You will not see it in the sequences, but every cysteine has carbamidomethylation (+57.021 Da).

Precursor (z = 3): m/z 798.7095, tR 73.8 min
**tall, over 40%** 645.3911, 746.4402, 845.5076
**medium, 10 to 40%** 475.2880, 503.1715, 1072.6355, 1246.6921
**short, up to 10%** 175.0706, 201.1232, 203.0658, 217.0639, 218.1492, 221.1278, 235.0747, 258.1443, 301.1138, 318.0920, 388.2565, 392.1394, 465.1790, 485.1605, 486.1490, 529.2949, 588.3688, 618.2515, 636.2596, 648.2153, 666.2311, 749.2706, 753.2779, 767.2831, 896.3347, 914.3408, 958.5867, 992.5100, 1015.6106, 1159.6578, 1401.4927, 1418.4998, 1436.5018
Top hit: SDDGQYTFSM[Oxidation]SSGGLVTGLSGLAK
Confidence in the match: 99%
PTMs: oxidation on M10
Molecular formula: C101H160N26O39S
Share of listed intensity explained: 94%
Protein match: Trehalose-6-phosphate synthase (SMACR_06043, A0A8S8ZHB7)
Location: 29-52
Taxon: Sordaria macrospora
Neutral mass: 2393.107 Da
Residues whose order the peaks leave open: S1-D2, G4-Q5, S9-M10, G21-L22, A23-K24
Interpreted peaks:
y2 218.15
y4 388.26
y5 475.29
y6 588.37
y7 645.39
y8 746.44
y9 845.51
y10 958.59
y11 1015.61
y12 1072.64
y13 1159.66
y14 1246.69
b2 203.07
b3 318.09
b5 503.17
b6 666.23
b7 767.28
b8 914.34
b14 1436.50
y2-NH3 201.12
b5-H2O 485.16
b5-NH3 486.15
b6-H2O 648.22
b7-H2O 749.27
b8-H2O 896.33
b14-H2O 1418.50
a2 175.07
int SM[Oxidation]-H2O 217.06
int SM[Oxidation] 235.07
int VTG 258.14
int DGQ 301.11

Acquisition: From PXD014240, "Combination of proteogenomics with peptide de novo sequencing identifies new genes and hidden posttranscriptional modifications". Source organism: Sordaria macrospora. Experimental condition: strain: R19027 (wild type); genotype: wild type; genome: PRJNA391581; material: mycelium; time: 7 days; medium: BMM liquid medium; method: trypsin digestion, pH 8. Proteins were cut into peptides with trypsin.